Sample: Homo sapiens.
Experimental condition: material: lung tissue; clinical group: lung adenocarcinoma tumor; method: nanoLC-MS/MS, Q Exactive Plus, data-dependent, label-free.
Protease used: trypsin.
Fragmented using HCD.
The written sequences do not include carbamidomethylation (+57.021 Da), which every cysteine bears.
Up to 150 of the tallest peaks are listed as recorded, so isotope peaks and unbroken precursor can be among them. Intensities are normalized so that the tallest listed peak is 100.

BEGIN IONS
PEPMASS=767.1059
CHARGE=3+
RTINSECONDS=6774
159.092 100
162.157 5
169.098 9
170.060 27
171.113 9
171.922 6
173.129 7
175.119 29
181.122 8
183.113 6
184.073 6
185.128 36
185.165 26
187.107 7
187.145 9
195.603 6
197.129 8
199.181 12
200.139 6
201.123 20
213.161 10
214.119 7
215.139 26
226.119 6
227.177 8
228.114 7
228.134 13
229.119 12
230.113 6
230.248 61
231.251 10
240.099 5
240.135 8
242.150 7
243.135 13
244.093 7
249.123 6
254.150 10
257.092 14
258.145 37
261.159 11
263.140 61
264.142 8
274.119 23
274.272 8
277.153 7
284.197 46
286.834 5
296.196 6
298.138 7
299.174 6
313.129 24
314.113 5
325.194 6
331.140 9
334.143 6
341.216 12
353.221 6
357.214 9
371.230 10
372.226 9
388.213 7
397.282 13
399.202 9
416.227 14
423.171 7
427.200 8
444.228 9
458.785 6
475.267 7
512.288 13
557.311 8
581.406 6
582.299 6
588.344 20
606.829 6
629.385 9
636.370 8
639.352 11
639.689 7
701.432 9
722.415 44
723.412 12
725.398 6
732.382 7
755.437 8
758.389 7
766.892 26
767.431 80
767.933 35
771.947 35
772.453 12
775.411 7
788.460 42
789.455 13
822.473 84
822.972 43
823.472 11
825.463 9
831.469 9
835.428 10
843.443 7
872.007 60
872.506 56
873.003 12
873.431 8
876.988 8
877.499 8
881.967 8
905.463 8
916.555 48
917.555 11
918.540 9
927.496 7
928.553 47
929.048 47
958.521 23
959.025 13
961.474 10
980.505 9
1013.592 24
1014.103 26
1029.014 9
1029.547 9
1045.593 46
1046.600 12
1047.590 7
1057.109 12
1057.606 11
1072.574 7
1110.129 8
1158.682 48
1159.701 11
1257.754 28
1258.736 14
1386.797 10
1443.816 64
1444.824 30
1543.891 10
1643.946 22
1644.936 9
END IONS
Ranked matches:
1) WSGLLVTVGEVLEKSLLNVSR	0.99
Modifications: none; Molecular formula: C104H175N27O31; Theoretical neutral mass: 2298.2947 Da; Error: +0.5 ppm; Matched intensity: 61%; Cleavages seen: 18 of 20; Protein's organism: Homo sapiens; Measured neutral mass: 2298.296 Da
Annotated peaks: 159.092 [immonium W] | 822.473 [y15++] | 1443.816 [y13] | 872.007 [y16++] | 872.506 [y16++ isotope] | 916.555 [y8] | 1158.682 [y10] | 929.048 [y17++ isotope] | 928.553 [y17++] | 1045.593 [y9] | 284.197 [GLL internal] | 722.415 [y13++] | 822.972 [y15++ isotope] | 788.460 [y7] | 258.145 [EK internal] | 771.947 [y14++] | 1444.824 [y13 isotope] | 175.119 [y1] | 1257.754 [y11] | 1014.103 [y19++ isotope] | 215.139 [LE-CO internal] | 185.165 [LV-CO internal] | 313.129 [b3-H2O] | 1013.592 [y19++] | 274.119 [b2] | 1643.946 [y15] | 588.344 [y5] | 201.123 [VT internal] | 416.227 [a4] | 228.134 [LN internal] | 243.135 [LE internal] | 1057.109 [y20++] | 873.003 [y16++ 2nd isotope] | 772.453 [y14++ isotope] | 199.181 [LL-CO internal] | 1046.600 [y9 isotope] | 229.119 [EV internal] | 917.555 [y8 isotope] | 823.472 [y15++ 2nd isotope] | 1057.606 [y20++ isotope] | 371.230 [LEK internal] | 1386.797 [y12] | 213.161 [LV internal] | 169.098 [VS-H2O internal] | 701.432 [y6] | 629.385 [y11++] | 171.113 [GL internal] | 357.214 [VTVG internal] | 444.228 [b4] | 1644.936 [y15 isotope] | 331.140 [b3] | 227.177 [LL internal] | 240.135 [EK-H2O internal] | 557.311 [b5] | 214.119 [NV internal] | 475.267 [y4] | 173.129 [VT-CO internal] | 187.107 [VS internal] | 183.113 [VT-H2O internal] | 353.221 [LEK-H2O internal] | 200.139 [LN-CO internal] | 458.785 [y8++]